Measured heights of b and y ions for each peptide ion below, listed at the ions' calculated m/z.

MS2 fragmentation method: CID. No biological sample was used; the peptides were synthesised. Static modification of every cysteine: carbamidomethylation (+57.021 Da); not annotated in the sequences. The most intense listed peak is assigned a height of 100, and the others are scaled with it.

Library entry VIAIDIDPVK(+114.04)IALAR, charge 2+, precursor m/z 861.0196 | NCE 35
1) 246.156/2.0 <y(2)>
2) 284.197/11.0 <b(3)>
3) 359.240/6.0 <y(3)>
4) 397.281/7.0 <b(4)>
5) 430.277/15.0 <y(4)>
6) 491.314/14.0 <y(8)^2>
7) 512.308/30.0 <b(5)>
8) 543.361/21.0 <y(5)>
9) 548.827/5.0 <y(9)^2>
10) 605.369/5.0 <y(10)^2>
11) 625.392/12.0 <b(6)>
12) 646.385/2.0 <b(11)^2>
13) 662.883/13.0 <y(11)^2>
14) 681.903/1.0 <b(12)^2>
15) 719.425/29.0 <y(12)^2>
16) 738.445/2.0 <b(13)^2>
17) 740.419/18.0 <b(7)>
18) 754.943/53.0 <y(13)^2>
19) 773.964/1.0 <b(14)^2>
20) 785.499/16.0 <y(6)>
21) 811.485/6.0 <y(14)^2>
22) 837.472/3.0 <b(8)>
23) 884.568/3.0 <y(7)>
24) 936.540/4.0 <b(9)>
25) 981.620/100.0 <y(8)>
26) 1096.647/87.0 <y(9)>
27) 1178.678/4.0 <b(10)>
28) 1209.731/27.0 <y(10)>
29) 1291.762/5.0 <b(11)>
30) 1324.758/50.0 <y(11)>
31) 1362.799/3.0 <b(12)>
32) 1437.842/4.0 <y(12)>
33) 1475.883/4.0 <b(13)>
34) 1508.880/5.0 <y(13)>
35) 1546.920/4.0 <b(14)>

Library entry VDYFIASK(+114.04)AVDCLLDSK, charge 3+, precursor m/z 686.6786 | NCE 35
1) 215.103/16.0 <b(2)>
2) 234.145/15.0 <y(2)>
3) 349.172/17.0 <y(3)>
4) 368.189/2.0 <y(6)^2>
5) 378.166/20.0 <b(3)>
6) 425.702/5.0 <y(7)^2>
7) 462.256/11.0 <y(4)>
8) 475.237/13.0 <y(8)^2>
9) 510.755/10.0 <y(9)^2>
10) 519.766/4.0 <b(8)^2>
11) 525.234/19.0 <b(4)>
12) 555.285/10.0 <b(9)^2>
13) 575.340/10.0 <y(5)>
14) 604.819/9.0 <b(10)^2>
15) 631.824/19.0 <y(10)^2>
16) 638.318/34.0 <b(5)>
17) 662.333/11.0 <b(11)^2>
18) 675.340/40.0 <y(11)^2>
19) 709.356/18.0 <b(6)>
20) 710.859/100.0 <y(12)^2>
21) 735.371/23.0 <y(6)>
22) 742.348/4.0 <b(12)^2>
23) 767.401/94.0 <y(13)^2>
24) 796.388/3.0 <b(7)>
25) 798.890/6.0 <b(13)^2>
26) 840.935/73.0 <y(14)^2>
27) 850.398/54.0 <y(7)>
28) 855.432/7.0 <b(14)^2>
29) 912.945/22.0 <b(15)^2>
30) 949.466/21.0 <y(8)>
31) 956.461/3.0 <b(16)^2>
32) 979.980/72.0 <y(16)^2>
33) 1020.503/14.0 <y(9)>
34) 1038.526/6.0 <b(8)>
35) 1109.563/11.0 <b(9)>
36) 1208.631/4.0 <b(10)>
37) 1323.658/1.0 <b(11)>

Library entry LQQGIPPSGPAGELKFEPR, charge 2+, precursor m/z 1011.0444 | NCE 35
1) 427.230/3.0 <b(4)>
2) 523.785/5.0 <y(9)^2>
3) 540.314/8.0 <b(5)>
4) 548.283/3.0 <y(4)>
5) 676.378/3.0 <y(5)>
6) 741.391/100.0 <y(14)^2>
7) 789.462/4.0 <y(6)>
8) 797.933/2.0 <y(15)^2>
9) 821.452/2.0 <b(8)>
10) 826.444/2.0 <y(16)^2>
11) 878.473/2.0 <b(9)>
12) 890.473/4.0 <y(17)^2>
13) 975.526/2.0 <y(8)>
14) 1143.616/3.0 <y(10)>
15) 1200.637/4.0 <y(11)>
16) 1287.669/3.0 <y(12)>
17) 1384.722/3.0 <y(13)>
18) 1481.775/78.0 <y(14)>
19) 1749.917/5.0 <b(17)>

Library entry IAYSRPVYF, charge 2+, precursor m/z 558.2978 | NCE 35
1) 166.086/19.2 <y(1)>
2) 185.128/15.4 <b(2)>
3) 329.150/23.1 <y(2)>
4) 348.192/7.7 <b(3)>
5) 394.227/3.8 <b(7)^2>
6) 428.218/3.8 <y(3)>
7) 435.224/3.8 <b(4)>
8) 466.237/38.5 <y(7)^2>
9) 475.758/100.0 <b(8)^2>
10) 501.756/7.7 <y(8)^2>
11) 525.271/50.0 <y(4)>
12) 591.325/23.1 <b(5)>
13) 681.372/15.4 <y(5)>
14) 688.378/11.5 <b(6)>
15) 768.404/19.2 <y(6)>
16) 787.446/30.8 <b(7)>
17) 931.467/69.2 <y(7)>
18) 950.509/34.6 <b(8)>
19) 1002.504/7.7 <y(8)>

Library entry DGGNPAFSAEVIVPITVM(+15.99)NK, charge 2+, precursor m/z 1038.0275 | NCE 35
1) 408.191/3.0 <y(3)>
2) 507.260/1.0 <y(4)>
3) 608.307/7.0 <y(5)>
4) 659.278/2.0 <b(7)>
5) 746.310/3.0 <b(8)>
6) 817.348/4.0 <b(9)>
7) 818.444/100.0 <y(7)>
8) 866.471/9.0 <y(16)^2>
9) 917.512/37.0 <y(8)>
10) 946.390/6.0 <b(10)>
11) 952.003/1.0 <y(18)^2>
12) 980.514/2.0 <y(19)^2>
13) 1030.597/3.0 <y(9)>
14) 1045.458/4.0 <b(11)>
15) 1129.665/10.0 <y(10)>
16) 1158.543/25.0 <b(12)>
17) 1257.611/48.0 <b(13)>
18) 1258.708/21.0 <y(11)>
19) 1329.745/8.0 <y(12)>
20) 1354.664/1.0 <b(14)>
21) 1416.777/14.0 <y(13)>
22) 1467.748/5.0 <b(15)>
23) 1563.845/4.0 <y(14)>
24) 1667.864/2.0 <b(17)>
25) 1731.935/1.0 <y(16)>

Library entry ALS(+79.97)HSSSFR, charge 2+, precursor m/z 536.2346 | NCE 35
1) 175.119/20.0 <y(1)>
2) 185.128/11.0 <b(2)>
3) 245.096/2.0 <b(4)^2>
4) 288.613/7.0 <b(5)^2>
5) 292.145/2.0 <y(5)^2>
6) 322.187/14.0 <y(2)>
7) 332.129/3.0 <b(6)^2>
8) 352.127/35.0 <b(3)>
9) 360.675/98.0 <y(6)^2>
10) 375.645/2.0 <b(7)^2>
11) 409.219/33.0 <y(3)>
12) 444.174/100.0 <y(7)^2>
13) 449.179/4.0 <b(8)^2>
14) 489.186/15.0 <b(4)>
15) 496.251/80.0 <y(4)>
16) 500.716/13.0 <y(8)^2>
17) 576.218/10.0 <b(5)>
18) 583.283/88.0 <y(5)>
19) 663.250/5.0 <b(6)>
20) 720.342/44.0 <y(6)>
21) 750.282/5.0 <b(7)>
22) 887.341/14.0 <y(7)>
23) 897.350/8.0 <b(8)>

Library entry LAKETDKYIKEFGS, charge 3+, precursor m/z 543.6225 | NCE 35
1) 157.115/5.4 <b(3)^2>
2) 163.071/1.1 <y(2)>
3) 185.128/10.8 <b(2)>
4) 310.140/3.2 <y(3)>
5) 313.223/8.6 <b(3)>
6) 329.674/2.1 <b(6)^2>
7) 393.721/21.5 <b(7)^2>
8) 422.216/30.1 <y(7)^2>
9) 439.182/20.4 <y(4)>
10) 442.266/16.1 <b(4)>
11) 475.253/41.9 <b(8)^2>
12) 486.263/55.9 <y(8)^2>
13) 531.795/33.3 <b(9)^2>
14) 567.277/61.3 <y(5)>
15) 594.301/18.3 <y(10)^2>
16) 595.843/8.6 <b(10)^2>
17) 658.341/61.3 <b(6)>
18) 660.364/21.5 <b(11)^2>
19) 680.361/72.0 <y(6)>
20) 722.870/100.0 <y(12)^2>
21) 733.898/35.5 <b(12)^2>
22) 758.388/53.8 <y(13)^2>
23) 762.409/58.1 <b(13)^2>
24) 786.436/35.5 <b(7)>
25) 843.425/54.8 <y(7)>
26) 949.499/3.2 <b(8)>
27) 971.520/4.3 <y(8)>
28) 1062.583/4.3 <b(9)>
29) 1187.594/1.1 <y(10)>

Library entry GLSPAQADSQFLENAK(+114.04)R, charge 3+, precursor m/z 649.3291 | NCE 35
1) 258.145/14.0 <b(3)>
2) 417.257/4.7 <y(2)>
3) 488.294/2.3 <y(3)>
4) 496.270/2.3 <y(7)^2>
5) 554.293/4.7 <b(6)>
6) 602.337/7.0 <y(4)>
7) 603.815/4.7 <y(9)^2>
8) 625.330/2.3 <b(7)>
9) 661.328/7.0 <y(10)^2>
10) 696.847/14.0 <y(11)^2>
11) 731.379/9.3 <y(5)>
12) 760.876/30.2 <y(12)^2>
13) 796.395/7.0 <y(13)^2>
14) 844.464/100.0 <y(6)>
15) 888.437/100.0 <y(15)^2>

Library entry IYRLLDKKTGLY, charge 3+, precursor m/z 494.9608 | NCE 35
1) 182.081/33.0 <y(1)>
2) 273.674/2.0 <b(4)^2>
3) 277.155/2.0 <b(2)>
4) 295.165/4.0 <y(2)>
5) 330.216/2.0 <b(5)^2>
6) 355.216/32.0 <y(6)^2>
7) 387.729/3.0 <b(6)^2>
8) 412.729/6.0 <y(7)^2>
9) 433.256/6.0 <b(3)>
10) 451.777/4.0 <b(7)^2>
11) 453.234/3.0 <y(4)>
12) 469.271/2.0 <y(8)^2>
13) 515.824/7.0 <b(8)^2>
14) 525.813/1.0 <y(9)^2>
15) 546.340/10.0 <b(4)>
16) 566.348/4.0 <b(9)^2>
17) 581.329/15.0 <y(5)>
18) 594.859/64.0 <b(10)^2>
19) 603.864/40.0 <y(10)^2>
20) 651.401/100.0 <b(11)^2>
21) 659.424/10.0 <b(5)>
22) 685.396/53.0 <y(11)^2>
23) 709.424/9.0 <y(6)>
24) 774.451/45.0 <b(6)>
25) 824.451/10.0 <y(7)>
26) 902.546/5.0 <b(7)>
27) 1030.641/1.0 <b(8)>

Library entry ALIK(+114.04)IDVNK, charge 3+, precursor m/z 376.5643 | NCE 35
1) 185.128/13.0 <b(2)>
2) 238.129/1.0 <y(4)^2>
3) 261.156/1.0 <y(2)>
4) 270.679/10.0 <b(4)^2>
5) 294.671/3.0 <y(5)^2>
6) 298.213/4.0 <b(3)>
7) 327.221/5.0 <b(5)^2>
8) 360.224/5.0 <y(3)>
9) 384.734/2.0 <b(6)^2>
10) 415.740/22.0 <y(6)^2>
11) 472.282/100.0 <y(7)^2>
12) 475.251/15.0 <y(4)>
13) 528.824/2.0 <y(8)^2>
14) 540.350/5.0 <b(4)>
15) 588.335/8.0 <y(5)>

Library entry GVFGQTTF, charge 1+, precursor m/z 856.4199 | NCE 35
1) 304.166/3.6 <b(3)>
2) 361.187/3.6 <b(4)>
3) 368.182/2.4 <y(3)>
4) 489.246/28.9 <b(5)>
5) 496.240/4.8 <y(4)>
6) 553.262/14.5 <y(5)>
7) 590.293/53.0 <b(6)>
8) 691.341/84.3 <b(7)>
9) 700.330/100.0 <y(6)>